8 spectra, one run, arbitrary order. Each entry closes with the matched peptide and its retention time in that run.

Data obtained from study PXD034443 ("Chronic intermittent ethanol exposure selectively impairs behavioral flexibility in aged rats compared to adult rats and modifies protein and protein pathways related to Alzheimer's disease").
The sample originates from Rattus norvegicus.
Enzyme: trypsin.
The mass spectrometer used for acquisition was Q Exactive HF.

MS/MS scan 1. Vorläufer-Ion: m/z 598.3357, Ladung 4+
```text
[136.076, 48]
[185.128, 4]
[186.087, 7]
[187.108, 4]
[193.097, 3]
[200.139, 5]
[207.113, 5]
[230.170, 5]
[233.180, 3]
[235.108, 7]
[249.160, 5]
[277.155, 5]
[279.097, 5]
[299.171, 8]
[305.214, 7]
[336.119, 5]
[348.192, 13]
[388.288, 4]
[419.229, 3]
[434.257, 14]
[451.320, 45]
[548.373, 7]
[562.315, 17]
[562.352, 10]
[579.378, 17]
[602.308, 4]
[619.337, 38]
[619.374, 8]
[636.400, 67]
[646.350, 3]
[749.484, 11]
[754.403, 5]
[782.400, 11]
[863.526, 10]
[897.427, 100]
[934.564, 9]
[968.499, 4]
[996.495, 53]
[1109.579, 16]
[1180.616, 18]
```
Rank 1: (+304.21)-EQGYDVIAYLANIGQK(+304.21) (0.99)
Assignments: 136.076 [imm Y], 185.128 [internal IA], 186.087 [internal QG], 207.113 [internal AY-CO], 235.108 [internal AY], 249.160 [internal YL-CO], 277.155 [internal YL], 279.097 [internal YD], 299.171 [internal LAN], 305.214 [intact tag], 336.119 [internal GYD], 348.192 [internal IAY], 419.229 [internal AYLA], 434.257 [b1], 451.320 [y1], 562.315 [b2], 562.352 [y2-NH3], 579.378 [y2], 602.308 [b3-NH3], 619.337 [b3], 619.374 [y3-NH3], 636.400 [y3], 749.484 [y4], 754.403 [a4], 782.400 [b4], 863.526 [y5], 897.427 [b5], 934.564 [y6], 968.499 [a6], 996.495 [b6], 1109.579 [b7], 1180.616 [b8]
tR = 97.1 min

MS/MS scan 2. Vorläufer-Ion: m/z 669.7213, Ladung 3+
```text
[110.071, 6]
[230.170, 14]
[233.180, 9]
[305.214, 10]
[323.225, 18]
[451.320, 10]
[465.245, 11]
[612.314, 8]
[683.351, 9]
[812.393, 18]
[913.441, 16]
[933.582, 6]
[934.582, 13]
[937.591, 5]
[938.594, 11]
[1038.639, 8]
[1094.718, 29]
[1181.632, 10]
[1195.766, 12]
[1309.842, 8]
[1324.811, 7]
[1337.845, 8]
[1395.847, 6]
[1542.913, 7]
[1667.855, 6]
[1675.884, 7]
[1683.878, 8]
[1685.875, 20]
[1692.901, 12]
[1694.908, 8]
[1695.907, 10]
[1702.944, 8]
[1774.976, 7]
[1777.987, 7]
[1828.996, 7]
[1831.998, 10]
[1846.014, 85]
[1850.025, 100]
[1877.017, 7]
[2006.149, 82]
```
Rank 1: (+304.21)-C(+57.02)FAETPNK(+304.21)K(+304.21) (0.99)
Assignments: 305.214 [intact tag], 451.320 [y1], 465.245 [b1], 612.314 [b2], 683.351 [b3], 812.393 [b4], 913.441 [b5], 1094.718 [y4], 1195.766 [y5], 1324.811 [y6], 1395.847 [y7], 1542.913 [y8]
tR = 40.2 min

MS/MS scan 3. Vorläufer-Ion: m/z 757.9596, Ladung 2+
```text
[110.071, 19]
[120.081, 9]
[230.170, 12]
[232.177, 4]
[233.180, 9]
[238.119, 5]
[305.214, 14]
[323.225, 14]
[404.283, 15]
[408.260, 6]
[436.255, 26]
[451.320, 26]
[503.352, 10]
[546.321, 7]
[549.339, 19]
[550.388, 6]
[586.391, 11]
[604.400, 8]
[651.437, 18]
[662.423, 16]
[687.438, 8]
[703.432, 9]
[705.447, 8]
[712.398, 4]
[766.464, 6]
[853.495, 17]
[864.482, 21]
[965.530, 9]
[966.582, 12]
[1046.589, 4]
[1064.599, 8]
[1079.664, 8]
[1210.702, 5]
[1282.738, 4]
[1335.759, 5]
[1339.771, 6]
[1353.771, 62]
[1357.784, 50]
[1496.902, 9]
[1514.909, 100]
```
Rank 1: (+304.21)-MILSDTVK(+304.21) (0.99)
Assignments: 305.214 [intact tag], 408.260 [a1], 436.255 [b1], 451.320 [y1], 549.339 [b2], 550.388 [y2], 651.437 [y3], 662.423 [b3], 766.464 [y4], 853.495 [y5], 864.482 [b5], 965.530 [b6], 966.582 [y6], 1046.589 [b7-H2O], 1064.599 [b7], 1079.664 [y7], 1514.909 [parent]
tR = 66.8 min

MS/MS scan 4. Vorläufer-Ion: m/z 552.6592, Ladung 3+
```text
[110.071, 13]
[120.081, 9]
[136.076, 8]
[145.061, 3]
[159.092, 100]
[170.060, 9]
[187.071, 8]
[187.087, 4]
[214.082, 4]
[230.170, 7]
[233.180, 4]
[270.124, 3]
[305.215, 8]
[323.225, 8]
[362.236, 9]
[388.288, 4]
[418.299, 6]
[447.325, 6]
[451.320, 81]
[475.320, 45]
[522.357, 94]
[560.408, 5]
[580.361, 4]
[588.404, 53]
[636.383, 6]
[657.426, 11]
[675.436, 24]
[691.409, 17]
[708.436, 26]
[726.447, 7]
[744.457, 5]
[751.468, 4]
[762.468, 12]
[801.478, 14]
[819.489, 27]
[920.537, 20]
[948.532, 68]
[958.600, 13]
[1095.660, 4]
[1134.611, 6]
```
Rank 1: (+304.21)-GLLSSGEWAK(+304.21) (0.99)
Assignments: 145.061 [internal SG], 159.092 [imm W], 187.071 [internal GE], 305.215 [intact tag], 362.236 [b1], 447.325 [a2], 451.320 [y1], 475.320 [b2], 522.357 [y2], 560.408 [a3], 588.404 [b3], 657.426 [b4-H2O], 675.436 [b4], 691.409 [y3-NH3], 708.436 [y3], 744.457 [b5-H2O], 762.468 [b5], 801.478 [b6-H2O], 819.489 [b6], 920.537 [a7], 948.532 [b7], 1134.611 [b8]
tR = 70.5 min

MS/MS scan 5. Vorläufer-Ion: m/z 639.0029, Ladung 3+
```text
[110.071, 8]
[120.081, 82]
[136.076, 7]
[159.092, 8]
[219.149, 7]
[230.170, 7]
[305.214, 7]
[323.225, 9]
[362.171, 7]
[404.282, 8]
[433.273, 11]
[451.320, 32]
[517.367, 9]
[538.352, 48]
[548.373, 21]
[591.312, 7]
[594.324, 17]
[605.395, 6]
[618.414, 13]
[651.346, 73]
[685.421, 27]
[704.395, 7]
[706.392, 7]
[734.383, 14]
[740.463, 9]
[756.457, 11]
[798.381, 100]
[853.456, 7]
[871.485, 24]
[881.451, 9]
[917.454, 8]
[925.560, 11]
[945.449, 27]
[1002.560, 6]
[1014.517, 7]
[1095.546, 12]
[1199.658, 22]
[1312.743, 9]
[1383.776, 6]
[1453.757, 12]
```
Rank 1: (+304.21)-SAMGM(+15.99)FVDAFSK(+304.21) (0.99)
Assignments: 120.081 [imm F], 305.214 [intact tag], 362.171 [internal FVD], 451.320 [y1], 538.352 [y2], 594.324 [b3], 651.346 [b4], 685.421 [y3], 734.383 [b5-CH4SO], 756.457 [y4], 798.381 [b5], 871.485 [y5], 881.451 [b6-CH4SO], 917.454 [a6], 945.449 [b6], 1095.546 [b8-CH4SO]
tR = 81.7 min

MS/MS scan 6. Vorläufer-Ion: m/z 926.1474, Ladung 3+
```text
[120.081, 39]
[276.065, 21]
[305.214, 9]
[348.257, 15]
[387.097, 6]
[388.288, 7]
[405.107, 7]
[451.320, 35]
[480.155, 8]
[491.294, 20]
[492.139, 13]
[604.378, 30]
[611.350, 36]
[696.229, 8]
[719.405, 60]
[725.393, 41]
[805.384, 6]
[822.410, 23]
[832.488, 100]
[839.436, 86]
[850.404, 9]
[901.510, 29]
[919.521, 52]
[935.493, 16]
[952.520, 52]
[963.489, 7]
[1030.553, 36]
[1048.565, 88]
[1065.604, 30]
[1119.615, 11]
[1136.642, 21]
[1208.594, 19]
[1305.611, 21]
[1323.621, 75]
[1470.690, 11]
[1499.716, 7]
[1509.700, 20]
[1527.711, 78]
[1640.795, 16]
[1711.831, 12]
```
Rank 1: (+304.21)-WIDLSEC(+57.02)DFGLALLNNC(+57.02)K(+304.21) (0.99)
Assignments: 120.081 [imm F], 276.065 [internal C(+57.02)D], 305.214 [intact tag], 387.097 [internal EC(+57.02)D-H2O], 405.107 [internal EC(+57.02)D], 451.320 [y1], 480.155 [internal C(+57.02)DFG], 491.294 [b1], 492.139 [internal SEC(+57.02)D], 604.378 [b2], 611.350 [y2], 719.405 [b3], 725.393 [y3], 822.410 [y4-NH3], 832.488 [b4], 839.436 [y4], 901.510 [b5-H2O], 919.521 [b5], 935.493 [y5-NH3], 952.520 [y5], 1030.553 [b6-H2O], 1048.565 [b6], 1065.604 [y6], 1119.615 [y7-NH3], 1136.642 [y7], 1208.594 [b7], 1305.611 [b8-H2O], 1323.621 [b8], 1470.690 [b9], 1499.716 [a10], 1509.700 [b10-H2O], 1527.711 [b10], 1640.795 [b11], 1711.831 [b12]
tR = 103.2 min

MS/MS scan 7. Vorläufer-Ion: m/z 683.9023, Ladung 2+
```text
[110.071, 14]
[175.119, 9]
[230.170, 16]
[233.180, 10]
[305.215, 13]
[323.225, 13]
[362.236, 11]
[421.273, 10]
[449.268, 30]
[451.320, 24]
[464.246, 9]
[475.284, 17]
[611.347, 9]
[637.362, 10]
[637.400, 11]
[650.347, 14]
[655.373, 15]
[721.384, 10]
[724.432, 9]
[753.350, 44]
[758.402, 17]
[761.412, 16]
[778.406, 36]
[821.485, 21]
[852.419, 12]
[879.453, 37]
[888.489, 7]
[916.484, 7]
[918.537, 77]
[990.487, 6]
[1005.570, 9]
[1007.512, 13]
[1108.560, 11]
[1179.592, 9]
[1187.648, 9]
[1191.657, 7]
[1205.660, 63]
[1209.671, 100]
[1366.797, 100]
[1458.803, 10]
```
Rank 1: (+304.21)-GSPPSWK(+304.21) (0.99)
Assignments: 305.215 [intact tag], 362.236 [b1], 421.273 [a2], 449.268 [b2], 451.320 [y1], 637.400 [y2], 724.432 [y3], 821.485 [y4], 888.489 [a6], 916.484 [b6], 918.537 [y5], 1005.570 [y6], 1366.797 [parent]
tR = 46.8 min

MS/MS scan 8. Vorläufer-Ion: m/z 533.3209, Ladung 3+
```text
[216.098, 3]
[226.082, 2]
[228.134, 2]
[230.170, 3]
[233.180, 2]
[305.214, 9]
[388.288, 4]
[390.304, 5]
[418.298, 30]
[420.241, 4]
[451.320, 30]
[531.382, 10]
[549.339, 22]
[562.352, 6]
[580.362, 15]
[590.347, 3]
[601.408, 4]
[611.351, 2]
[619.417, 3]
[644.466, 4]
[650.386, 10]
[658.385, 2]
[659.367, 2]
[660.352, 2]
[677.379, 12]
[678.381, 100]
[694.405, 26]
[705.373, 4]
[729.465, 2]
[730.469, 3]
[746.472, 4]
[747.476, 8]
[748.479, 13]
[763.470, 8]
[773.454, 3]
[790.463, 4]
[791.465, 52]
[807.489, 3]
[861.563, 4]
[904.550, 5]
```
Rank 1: (+304.21)-LMELLNEK(+304.21) (0.99)
Assignments: 228.134 [internal LN], 305.214 [intact tag], 390.304 [a1], 418.298 [b1], 451.320 [y1], 549.339 [b2], 562.352 [y2-H2O], 580.362 [y2], 650.386 [a3], 677.379 [y3-NH3], 678.381 [b3], 694.405 [y3], 763.470 [a4], 773.454 [b4-H2O], 790.463 [y4-NH3], 791.465 [b4], 807.489 [y4], 904.550 [b5]
tR = 85.8 min